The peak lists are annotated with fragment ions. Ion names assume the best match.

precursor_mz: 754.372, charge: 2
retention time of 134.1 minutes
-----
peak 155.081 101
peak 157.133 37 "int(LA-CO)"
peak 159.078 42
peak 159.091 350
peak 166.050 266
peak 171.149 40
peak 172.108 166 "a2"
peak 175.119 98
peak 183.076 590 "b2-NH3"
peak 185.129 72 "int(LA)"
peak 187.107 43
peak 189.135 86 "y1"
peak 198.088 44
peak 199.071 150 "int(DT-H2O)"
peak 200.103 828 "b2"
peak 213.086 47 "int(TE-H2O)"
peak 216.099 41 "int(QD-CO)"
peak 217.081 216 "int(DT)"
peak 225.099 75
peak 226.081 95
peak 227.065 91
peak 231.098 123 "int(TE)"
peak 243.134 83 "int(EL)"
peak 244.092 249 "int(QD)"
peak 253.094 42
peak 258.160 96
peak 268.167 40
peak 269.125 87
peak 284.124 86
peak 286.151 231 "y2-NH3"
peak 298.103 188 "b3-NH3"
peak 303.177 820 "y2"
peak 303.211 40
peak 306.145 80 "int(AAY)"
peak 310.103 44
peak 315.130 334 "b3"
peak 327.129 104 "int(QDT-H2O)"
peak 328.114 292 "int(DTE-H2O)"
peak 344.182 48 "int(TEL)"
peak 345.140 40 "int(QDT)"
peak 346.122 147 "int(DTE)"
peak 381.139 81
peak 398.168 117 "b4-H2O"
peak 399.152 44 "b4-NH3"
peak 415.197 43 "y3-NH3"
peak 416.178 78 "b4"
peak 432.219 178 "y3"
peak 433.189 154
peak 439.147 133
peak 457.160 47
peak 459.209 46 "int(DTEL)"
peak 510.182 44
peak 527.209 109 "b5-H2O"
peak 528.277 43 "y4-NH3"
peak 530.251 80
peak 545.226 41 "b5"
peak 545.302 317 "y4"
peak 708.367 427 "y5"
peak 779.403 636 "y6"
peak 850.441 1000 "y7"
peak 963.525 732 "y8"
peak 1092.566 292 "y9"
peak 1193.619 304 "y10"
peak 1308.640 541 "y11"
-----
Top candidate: AQDTELAAYLENR(+14.02) (confidence 0.90)
Calculated monoisotopic mass: 1506.7314 Da
Intensity explained: 82%
From protein: Diacylglycerol kinase zeta (Dgkz, Q80UP3)
Location: 902-914
Protein's organism: Mus musculus

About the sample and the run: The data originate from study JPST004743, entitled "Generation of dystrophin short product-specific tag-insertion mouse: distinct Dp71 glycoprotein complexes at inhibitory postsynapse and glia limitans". Derived from Mus musculus. The proteins underwent trypsin digestion. Acquisition details: instrument Q Exactive, fragmentation HCD.